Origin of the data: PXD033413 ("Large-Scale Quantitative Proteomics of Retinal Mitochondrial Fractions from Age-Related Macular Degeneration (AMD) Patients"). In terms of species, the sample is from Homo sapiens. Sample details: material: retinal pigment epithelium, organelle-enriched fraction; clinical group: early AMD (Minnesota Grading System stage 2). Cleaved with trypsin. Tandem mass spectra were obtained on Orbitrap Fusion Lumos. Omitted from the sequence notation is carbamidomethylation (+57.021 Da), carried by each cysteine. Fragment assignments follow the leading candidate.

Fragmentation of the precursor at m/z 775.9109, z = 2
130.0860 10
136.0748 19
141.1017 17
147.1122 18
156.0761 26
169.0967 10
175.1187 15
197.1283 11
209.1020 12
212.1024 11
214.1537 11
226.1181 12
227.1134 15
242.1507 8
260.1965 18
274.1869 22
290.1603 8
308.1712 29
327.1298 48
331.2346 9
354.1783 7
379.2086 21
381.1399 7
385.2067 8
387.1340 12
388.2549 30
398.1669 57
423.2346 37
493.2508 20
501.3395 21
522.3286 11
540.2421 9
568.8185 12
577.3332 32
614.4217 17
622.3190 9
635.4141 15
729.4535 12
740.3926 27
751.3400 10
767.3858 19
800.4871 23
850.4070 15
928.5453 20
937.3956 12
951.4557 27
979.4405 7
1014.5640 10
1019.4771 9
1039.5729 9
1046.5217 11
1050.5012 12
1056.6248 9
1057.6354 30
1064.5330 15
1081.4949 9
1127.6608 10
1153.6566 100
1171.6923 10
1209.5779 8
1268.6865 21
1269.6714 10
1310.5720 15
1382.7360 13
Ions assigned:
ion	m/z
y1-NH3	130.0860
a2	141.1017
y1	147.1122
b2	169.0967
int. PN	212.1024
int. PQ	226.1181
int. LGA	242.1507
y2	260.1965
int. PND	327.1298
y3	331.2346
int. PQQ	354.1783
b4-NH3	381.1399
y4	388.2549
b4	398.1669
y5	501.3395
int. PQQAD	540.2421
y11-NH3 2+	568.8185
y11 2+	577.3332
y6	614.4217
y7	729.4535
y14 2+	740.3926
b7	751.3400
y8	800.4871
y9	928.5453
b9	937.3956
y10-NH3	1039.5729
y11	1153.6566
y12	1268.6865
y13	1382.7360
Best match: APNDPQQADILGALK (prob. 99%)
Modified residues: none; Formula: C67H111N19O23; Precursor mass error: -1.8 ppm; Explained intensity: 53%; Bond coverage: 13 of 14; Source protein: Protein O-mannosyl-transferase TMEM260 (TMEM260, Q9NX78); Protein positions: 678-692; Organism: Homo sapiens; Order taken from the database: P5-Q6